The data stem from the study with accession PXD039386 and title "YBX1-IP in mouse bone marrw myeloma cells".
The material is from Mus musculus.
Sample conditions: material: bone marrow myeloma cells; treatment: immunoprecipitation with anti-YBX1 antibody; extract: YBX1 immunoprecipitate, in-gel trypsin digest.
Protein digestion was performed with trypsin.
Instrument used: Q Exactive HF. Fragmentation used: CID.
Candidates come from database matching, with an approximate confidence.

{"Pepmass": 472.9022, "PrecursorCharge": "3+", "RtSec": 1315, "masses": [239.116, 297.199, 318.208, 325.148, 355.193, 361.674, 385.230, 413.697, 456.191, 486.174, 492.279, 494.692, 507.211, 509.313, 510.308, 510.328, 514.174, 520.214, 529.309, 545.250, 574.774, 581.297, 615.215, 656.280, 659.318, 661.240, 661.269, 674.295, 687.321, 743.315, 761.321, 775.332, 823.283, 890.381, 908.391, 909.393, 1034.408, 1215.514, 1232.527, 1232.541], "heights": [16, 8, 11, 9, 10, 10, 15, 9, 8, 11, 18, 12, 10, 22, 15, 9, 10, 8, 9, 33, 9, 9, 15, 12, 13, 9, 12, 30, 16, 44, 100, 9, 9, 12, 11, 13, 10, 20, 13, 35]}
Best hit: VLS[Dehydrated]LNFSEC[Carbamidomethyl]HTK
Confidence: 0.35
Neutral mass: 1415.685 Da
Interpreted peaks: 545.250 = y4+ | 674.295 = y5+ | 761.321 = y6+ | 908.391 = y7+ | 659.318 = y11++ | 509.313 = b5+ | 656.280 = y5-H2O+ | 743.315 = y6-H2O+ | 890.381 = y7-H2O+ | 492.279 = b5-NH3+ | 239.116 = internal HT | 514.174 = internal SEC[Carbamidomethyl]H